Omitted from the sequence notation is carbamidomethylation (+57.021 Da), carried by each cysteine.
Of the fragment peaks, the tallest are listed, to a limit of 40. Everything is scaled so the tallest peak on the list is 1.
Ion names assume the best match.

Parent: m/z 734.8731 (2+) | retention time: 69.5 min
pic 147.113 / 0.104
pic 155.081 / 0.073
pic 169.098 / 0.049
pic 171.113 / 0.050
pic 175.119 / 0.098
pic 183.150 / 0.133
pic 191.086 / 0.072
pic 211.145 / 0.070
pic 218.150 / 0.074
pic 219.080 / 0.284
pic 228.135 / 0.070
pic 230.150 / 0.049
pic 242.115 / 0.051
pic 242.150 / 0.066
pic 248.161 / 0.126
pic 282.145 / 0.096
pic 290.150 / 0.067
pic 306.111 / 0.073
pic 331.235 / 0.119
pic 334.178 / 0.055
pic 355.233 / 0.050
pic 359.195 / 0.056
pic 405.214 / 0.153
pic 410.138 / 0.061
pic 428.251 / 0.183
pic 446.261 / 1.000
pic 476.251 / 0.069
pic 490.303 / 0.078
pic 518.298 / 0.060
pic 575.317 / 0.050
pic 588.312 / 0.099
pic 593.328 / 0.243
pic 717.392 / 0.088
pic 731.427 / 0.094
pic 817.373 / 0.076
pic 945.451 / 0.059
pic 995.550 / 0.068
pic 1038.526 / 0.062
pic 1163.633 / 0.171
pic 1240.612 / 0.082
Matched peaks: 147.11 [y1], 155.08 [b2-CH4SO], 191.09 [a2], 218.15 [y2], 219.08 [b2], 242.12 [b3-CH4SO], 306.11 [b3], 731.43 [y7], 995.55 [y9], 1163.63 [y11]
Leading candidate: M(+15.99)ASPAYTPLTTTAK (90%)
Mods: oxidation on M1
Molecular formula: C64H105N15O22S
Calculated mass: 1467.7279 Da
Matched intensity: 23%
Measured neutral mass: 1467.732 Da

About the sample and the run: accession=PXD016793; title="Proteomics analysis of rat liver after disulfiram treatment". The biological source of the sample is Rattus norvegicus. Sample conditions: strain: Sprague-Dawley; material: liver; treatment: none (standard diet alone); dose: 0 mg/kg body weight; medium: standard diet; time: 12 weeks. Proteins were subjected to digestion with trypsin. Spectra from Q Exactive, fragmentation method HCD.